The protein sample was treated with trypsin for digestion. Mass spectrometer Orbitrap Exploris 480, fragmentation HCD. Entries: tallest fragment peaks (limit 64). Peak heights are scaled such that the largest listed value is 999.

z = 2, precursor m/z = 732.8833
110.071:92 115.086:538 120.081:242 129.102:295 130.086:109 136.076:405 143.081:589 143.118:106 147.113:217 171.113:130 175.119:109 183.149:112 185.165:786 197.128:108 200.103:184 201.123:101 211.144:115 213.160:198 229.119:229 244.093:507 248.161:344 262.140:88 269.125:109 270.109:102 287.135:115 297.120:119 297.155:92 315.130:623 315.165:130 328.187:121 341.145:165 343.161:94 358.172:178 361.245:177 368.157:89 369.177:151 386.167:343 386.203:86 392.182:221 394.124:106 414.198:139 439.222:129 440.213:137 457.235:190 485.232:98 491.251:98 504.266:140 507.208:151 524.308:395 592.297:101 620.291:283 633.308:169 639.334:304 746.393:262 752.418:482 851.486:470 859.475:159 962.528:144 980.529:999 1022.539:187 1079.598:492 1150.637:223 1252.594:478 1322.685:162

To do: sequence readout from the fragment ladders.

Charge 2+ and m/z 732.8833 put the neutral mass of the precursor at 1463.752 Da.

In the y series, reading runs from the C-terminus and begins at water plus a proton (19.018):
y1 147.113: +128.095 = K
y2 248.161: +101.048 = T
y3 361.245: +113.084 = L/I
y4 524.308: +163.063 = Y
y5 639.334: +115.026 = D
y6 752.418: +113.084 = L/I
y7 851.486: +99.068 = V
y8 980.529: +129.043 = E
y9 1079.598: +99.069 = V
y10 1150.637: +71.039 = A
y12 1322.685: +172.048 = a gap (could be D + G, in either order)
The whole peptide (MH+) lies 142.07 above the last y ion, matching maybe A + A

b ions, from the N-terminus, starting at a proton (1.007):
b2 143.081: +142.074 = maybe A + A
b3 200.103: +57.022 = G
b4 315.130: +115.027 = D
b5 386.167: +71.037 = A
b6 485.232: +99.065 = V

Partial sequence: [142.074 Da]GDAVEVLDYLTK. L stands for leucine or isoleucine, which have the same mass.

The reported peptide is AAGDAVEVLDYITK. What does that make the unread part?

AA weighs 142.074, for the gap of 142.074.
Whole peptide: calculated 1463.751 Da, measured 1463.752.

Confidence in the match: 99%
Peak assignments: a2 at 115.086, y1-H2O at 129.102, y1-NH3 at 130.086, imm(Y) at 136.076, b2 at 143.081, int. AV-CO at 143.118, y1 at 147.113, int. AV at 171.113, int. VL-CO at 185.165, b3 at 200.103, int. VE-CO at 201.123, int. VL at 213.160, int. VE at 229.119, int. AGD at 244.093, y2 at 248.161, a4 at 287.135, b4-H2O at 297.120, b4 at 315.130, int. VEV at 328.187, int. GDAV at 343.161, a5 at 358.172, y3 at 361.245, b5-H2O at 368.157, b5 at 386.167, int. LDY at 392.182, b6 at 485.232, int. VLDY at 491.251, y4 at 524.308, y5 at 639.334, y6 at 752.418, y7 at 851.486, y8 at 980.529, y9 at 1079.598, y10 at 1150.637, y12 at 1322.685